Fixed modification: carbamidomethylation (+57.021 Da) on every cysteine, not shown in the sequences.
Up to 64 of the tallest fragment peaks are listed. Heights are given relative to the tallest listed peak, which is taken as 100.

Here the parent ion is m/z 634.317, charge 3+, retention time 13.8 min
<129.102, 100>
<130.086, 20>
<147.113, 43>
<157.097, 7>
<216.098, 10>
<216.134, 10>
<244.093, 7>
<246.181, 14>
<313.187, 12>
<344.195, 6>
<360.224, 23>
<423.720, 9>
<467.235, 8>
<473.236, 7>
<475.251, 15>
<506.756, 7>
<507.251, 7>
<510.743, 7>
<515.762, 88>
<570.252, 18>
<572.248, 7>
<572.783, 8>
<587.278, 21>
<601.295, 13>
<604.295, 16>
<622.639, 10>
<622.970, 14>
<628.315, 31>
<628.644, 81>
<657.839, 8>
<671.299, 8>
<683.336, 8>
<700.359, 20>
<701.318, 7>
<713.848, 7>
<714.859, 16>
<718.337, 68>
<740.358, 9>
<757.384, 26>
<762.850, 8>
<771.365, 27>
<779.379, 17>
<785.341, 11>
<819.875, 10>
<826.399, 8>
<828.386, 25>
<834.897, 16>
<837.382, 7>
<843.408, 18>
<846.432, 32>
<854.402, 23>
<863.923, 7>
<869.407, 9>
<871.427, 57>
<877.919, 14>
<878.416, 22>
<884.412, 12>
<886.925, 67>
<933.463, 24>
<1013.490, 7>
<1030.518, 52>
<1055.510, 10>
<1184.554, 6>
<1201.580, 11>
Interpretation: KSQENLGNPSKNEDNVK
Est. probability: 0.99
Not ruled out: -
Monoisotopic mass: 1899.9286 Da
Explained intensity: 92%
Bond coverage: 16 of 16
Precursor neutral mass: 1899.929 Da
Order not fixed by the main ion series: none
Matched peaks:
y(1)-H2O: 129.10
y(1)-NH3: 130.09
y(1): 147.11
internal-SQ: 216.10
b(2): 216.13
internal-EN: 244.09
y(2): 246.18
internal-PSK: 313.19
b(3): 344.20
y(3): 360.22
y(7)++: 423.72
y(8)++: 467.24
b(4): 473.24
y(4): 475.25
y(9)-H2O++: 506.76
y(9)-NH3++: 507.25
y(9)++: 515.76
b(5)-NH3: 570.25
y(10)++: 572.78
b(5): 587.28
y(11)++: 601.30
y(5): 604.30
precursor-H2O+++: 628.32
precursor-NH3+++: 628.64
y(12)++: 657.84
internal-PSKNED: 671.30
b(6)-NH3: 683.34
b(6): 700.36
b(13)++: 713.85
y(13)++: 714.86
y(6): 718.34
b(7)-NH3: 740.36
b(7): 757.38
b(14)-NH3++: 762.85
b(14)++: 771.37
y(14)++: 779.38
b(15)-NH3++: 819.88
b(15)++: 828.39
y(15)-NH3++: 834.90
y(15)++: 843.41
y(7): 846.43
b(8)-NH3: 854.40
b(16)-NH3++: 869.41
b(8): 871.43
b(16)++: 877.92
y(16)-NH3++: 878.42
y(16)++: 886.93
y(8): 933.46
y(9)-NH3: 1013.49
y(9): 1030.52
b(10): 1055.51
y(11)-NH3: 1184.55
y(11): 1201.58

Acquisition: The sample: run type: standard. Peptide fragmentation: HCD. Origin: chemical peptide synthesis.